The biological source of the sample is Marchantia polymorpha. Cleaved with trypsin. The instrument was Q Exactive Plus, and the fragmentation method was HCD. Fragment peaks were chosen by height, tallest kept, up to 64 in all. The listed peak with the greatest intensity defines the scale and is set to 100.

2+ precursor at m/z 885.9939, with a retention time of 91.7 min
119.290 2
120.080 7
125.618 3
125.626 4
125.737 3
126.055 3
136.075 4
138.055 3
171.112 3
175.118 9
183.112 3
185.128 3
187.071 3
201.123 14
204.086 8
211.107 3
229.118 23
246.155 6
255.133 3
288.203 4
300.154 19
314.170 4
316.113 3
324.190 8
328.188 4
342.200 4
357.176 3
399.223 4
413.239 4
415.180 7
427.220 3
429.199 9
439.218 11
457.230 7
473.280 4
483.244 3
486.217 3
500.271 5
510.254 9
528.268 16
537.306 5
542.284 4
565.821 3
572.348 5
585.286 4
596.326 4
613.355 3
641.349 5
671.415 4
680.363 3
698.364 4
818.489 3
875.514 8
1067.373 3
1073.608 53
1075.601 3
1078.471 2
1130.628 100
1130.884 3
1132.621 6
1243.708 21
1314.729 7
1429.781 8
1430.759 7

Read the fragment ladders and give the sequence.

The precursor appears at m/z 885.9939 with charge 2+; its neutral mass is 1769.973 Da.

y series (read from the C-terminus; start 19.018, water plus a proton):
y1 175.118: +156.100 = R
y2 246.155: +71.037 = A
y4 473.280: +227.125 = a gap that fits A + R, or L/I + N, or Q + V (order open)
y5 572.348: +99.068 = V
y6 671.415: +99.067 = V
y7 818.489: +147.074 = F
y8 875.514: +57.025 = G
y10 1073.608: +198.094 = a gap that fits P + T (order open)
y11 1130.628: +57.020 = G
y12 1243.708: +113.080 = L/I
y13 1314.729: +71.021 = A
Gap from the last y ion to MH+: 456.25 = unidentified residues

b fragments, read from the N-terminus, starting with one proton (1.007):
b2 229.118: +228.111 = a gap that fits D + L/I, or E + V, or M + P (order open)
b3 342.200: +113.082 = L/I
b4 457.230: +115.030 = D
b5 528.268: +71.038 = A
b6 641.349: +113.081 = L/I
b7 698.364: +57.015 = G

From these steps alone: [228.111]LDALG[198.094]GFVV[227.125]AR. I and L are not distinguished.

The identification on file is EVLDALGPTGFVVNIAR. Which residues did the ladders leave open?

228.111 = EV (calculated 228.111)
198.094 = PT (calculated 198.100)
227.125 = NI (calculated 227.127)
Total: 1769.968 Da calculated, 1769.973 Da from the precursor.

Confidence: 0.99
Peak identities: y11 1130.628; y10 1073.608; b2 229.118; y12 1243.708; int. LDA 300.154; b5 528.268; a2 201.123; b4-H2O 439.218; b5-H2O 510.254; y1 175.118; y8 875.514; b3-H2O 324.190; y14 1429.781; imm F 120.080; y13 1314.729; b4 457.230; y2 246.155; a5 500.271; y10++ 537.306; y5 572.348; b6 641.349; b7 698.364; y6 671.415; int. LDAL 413.239; y4 473.280; b3 342.200; int. VLDA 399.223; int. VLD 328.188; y12-H2O++ 613.355; int. DA 187.071; y7 818.489; int. DALG 357.176; int. LG 171.112; b2-H2O 211.107; int. AL 185.128; b7-H2O 680.363; y11++ 565.821